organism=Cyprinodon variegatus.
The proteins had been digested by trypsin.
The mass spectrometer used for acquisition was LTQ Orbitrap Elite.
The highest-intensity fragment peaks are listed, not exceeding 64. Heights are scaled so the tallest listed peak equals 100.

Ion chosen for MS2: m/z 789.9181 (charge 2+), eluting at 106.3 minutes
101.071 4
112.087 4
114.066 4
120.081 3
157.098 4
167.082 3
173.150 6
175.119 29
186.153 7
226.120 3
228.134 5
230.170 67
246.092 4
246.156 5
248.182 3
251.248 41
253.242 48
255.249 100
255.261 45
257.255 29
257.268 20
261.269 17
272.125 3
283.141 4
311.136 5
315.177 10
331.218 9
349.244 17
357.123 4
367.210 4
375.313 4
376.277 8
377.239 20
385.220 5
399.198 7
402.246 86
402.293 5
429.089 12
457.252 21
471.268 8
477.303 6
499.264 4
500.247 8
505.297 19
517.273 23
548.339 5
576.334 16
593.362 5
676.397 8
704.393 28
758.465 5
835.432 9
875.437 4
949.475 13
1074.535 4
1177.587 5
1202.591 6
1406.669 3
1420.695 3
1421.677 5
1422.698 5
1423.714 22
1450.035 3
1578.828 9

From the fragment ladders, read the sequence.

Precursor: m/z 789.9181; charge: 2+; neutral mass: 1577.822 Da.

y ions in order from the C-terminus, measured from water plus a proton (19.018):
y1 175.119: +156.101 = R
y2 246.156: +71.037 = A
y ion 402.246: +156.090 = possibly R, or G + V
y ion 517.273: +115.027 = a mass that would fit D
y ion 875.437: +358.164 = a gap of unknown composition
y ion 1074.535: +199.098 = possibly A + Q
y ion 1202.591: +128.056 = Q
Beyond the last y ion, up to the whole peptide (MH+): 376.24 = F with the terminal +229.16

b ions: N-terminus first, starting mass one proton (1.007):
b1 377.239: +376.232 = F with the terminal +229.16
b2 505.297: +128.058 = Q
b3 576.334: +71.037 = A
b4 704.393: +128.059 = Q
b5 835.432: +131.039 = M
b6 949.475: +114.043 = N
b8 1177.587: +228.112 = possibly D + L/I, or E + V, or M + P

b 949.475 plus y 517.273 differs from the neutral mass plus two protons by 113.09 = L/I

Putting the steps together: [TMT6plex]-FQAQMNL[115.027 Da][156.090 Da]AR. This is not a full sequence. Mass does not tell L from I, so L stands for either.

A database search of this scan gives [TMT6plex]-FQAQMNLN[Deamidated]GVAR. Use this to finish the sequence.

The gap of 115.027 is N[Deamidated], calculated 115.027.
The gap of 156.090 is GV, calculated 156.090.
Calculated mass 1577.819 Da; observed 1577.822 Da.

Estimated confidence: firm, 99%
Fragment annotation:
y4+ 402.25
cleaved tag 230.17
y1+ 175.12
b4+ 704.39
y5+ 517.27
b1+ 377.24
b2+ 505.30
a1+ 349.24
b3+ 576.33
b6+ 949.48
precursor+ 1578.83
b5+ 835.43
y5-NH3+ 500.25
a4+ 676.40
a2+ 477.30
y11+ 1202.59
a3+ 548.34
y2+ 246.16
int GVA 228.13
y4-NH3+ 385.22
b8+ 1177.59
y8+ 875.44
y10+ 1074.54
imm Q 101.07
imm R-NH3 112.09
int N[Deamidated]GV 272.13
imm F 120.08